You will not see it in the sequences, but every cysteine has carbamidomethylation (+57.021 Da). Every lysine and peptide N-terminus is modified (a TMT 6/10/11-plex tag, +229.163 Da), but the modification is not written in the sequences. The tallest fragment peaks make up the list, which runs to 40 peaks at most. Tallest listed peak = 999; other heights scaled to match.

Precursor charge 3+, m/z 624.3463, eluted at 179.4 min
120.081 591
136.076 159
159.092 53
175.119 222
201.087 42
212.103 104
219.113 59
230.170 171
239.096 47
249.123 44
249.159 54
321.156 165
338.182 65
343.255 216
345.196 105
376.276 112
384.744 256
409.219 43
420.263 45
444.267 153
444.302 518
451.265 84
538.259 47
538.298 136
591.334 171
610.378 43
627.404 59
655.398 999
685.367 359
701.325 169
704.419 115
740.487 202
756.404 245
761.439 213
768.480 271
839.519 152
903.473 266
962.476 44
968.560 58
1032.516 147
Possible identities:
1) ITPNLAEFAFSLYR: 0.99
Mods: only the fixed ones; Chemical formula: C86[13C]4H136N19[15N]O23; Monoisotopic mass: 1870.0192 Da; Precursor mass error: -1.1 ppm; Explained intensity: 76%; Bonds covered: 12 of 13; Source protein: Alpha-1-antitrypsin (SERPINA1, P01009); Protein positions: 50-63; Taxon: Homo sapiens; Measured neutral mass: 1870.017 Da; Residues the ladder does not order: P3-N4
Annotation:
120.081 imm(F)
136.076 imm(Y)
175.119 y1
201.087 int. AE
212.103 int. PN
219.113 int. FA
230.170 cleaved tag
321.156 y2-17
338.182 y2
343.255 b1
444.302 b2
451.265 y3
538.298 y4
627.404 a4
655.398 b4
685.367 y5
740.487 a5
756.404 y6
768.480 b5
839.519 b6
903.473 y7
968.560 b7
1032.516 y8

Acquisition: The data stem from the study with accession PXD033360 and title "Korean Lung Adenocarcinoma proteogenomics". The material is from Homo sapiens. Conditions of this sample: material: lung tissue; clinical group: never-smoker lung adenocarcinoma without EGFR or ALK alteration; extract: tryptic peptides, high-pH reversed-phase fraction, global proteome; fraction: 15. Protein cleavage by trypsin. Tandem mass spectra were obtained on Q Exactive by means of HCD fragmentation.